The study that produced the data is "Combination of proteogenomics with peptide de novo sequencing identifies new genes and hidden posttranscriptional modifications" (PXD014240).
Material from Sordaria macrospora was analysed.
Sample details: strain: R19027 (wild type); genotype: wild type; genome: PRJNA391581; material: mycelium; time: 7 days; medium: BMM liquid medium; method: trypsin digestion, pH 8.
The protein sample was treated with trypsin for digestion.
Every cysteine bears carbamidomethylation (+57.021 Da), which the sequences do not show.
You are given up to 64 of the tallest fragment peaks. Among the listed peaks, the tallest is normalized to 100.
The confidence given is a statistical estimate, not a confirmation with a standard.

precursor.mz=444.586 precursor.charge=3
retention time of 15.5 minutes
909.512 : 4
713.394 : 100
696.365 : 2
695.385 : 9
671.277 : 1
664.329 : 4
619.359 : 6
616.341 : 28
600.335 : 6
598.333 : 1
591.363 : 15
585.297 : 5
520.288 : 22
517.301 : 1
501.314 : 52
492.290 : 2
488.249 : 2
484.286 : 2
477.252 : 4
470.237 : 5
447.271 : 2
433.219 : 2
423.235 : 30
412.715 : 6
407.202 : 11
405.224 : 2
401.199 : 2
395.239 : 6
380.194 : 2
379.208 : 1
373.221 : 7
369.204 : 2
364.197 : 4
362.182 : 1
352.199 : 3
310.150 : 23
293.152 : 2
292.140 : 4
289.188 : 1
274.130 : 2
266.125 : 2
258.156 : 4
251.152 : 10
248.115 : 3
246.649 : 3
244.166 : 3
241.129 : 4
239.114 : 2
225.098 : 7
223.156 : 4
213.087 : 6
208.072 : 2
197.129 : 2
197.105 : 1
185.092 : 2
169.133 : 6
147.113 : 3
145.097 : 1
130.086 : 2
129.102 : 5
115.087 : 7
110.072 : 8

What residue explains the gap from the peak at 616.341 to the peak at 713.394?
The separation is 97.053, consistent with proline (P) at residue mass 97.053.

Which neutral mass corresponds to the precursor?
The calculation (m/z − 1.00728) × 3 returns 1330.736 Da.

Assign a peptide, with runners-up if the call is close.
ATHLPVPDTRPK - very high, 99%

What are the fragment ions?
110.072 immonium H, 129.102 y1-H2O, 130.086 y1-NH3, 145.097 a2, 147.113 y1, 169.133 int(PV-CO), 185.092 int(PD-CO), 197.129 int(PV), 213.087 int(PD), 223.156 int(HL-CO), 239.114 int(TH), 244.166 y2, 251.152 int(HL), 258.156 int(TR), 292.140 b3-H2O, 310.150 b3, 352.199 int(THL), 395.239 a4, 405.224 b4-H2O, 423.235 b4, 447.271 int(HLPV), 470.237 int(PDTR), 484.286 y4-NH3, 492.290 a5, 501.314 y4, 520.288 b5, 591.363 a6, 598.333 y5-H2O, 616.341 y5, 619.359 b6, 695.385 y6-H2O, 696.365 y6-NH3, 713.394 y6, 909.512 y8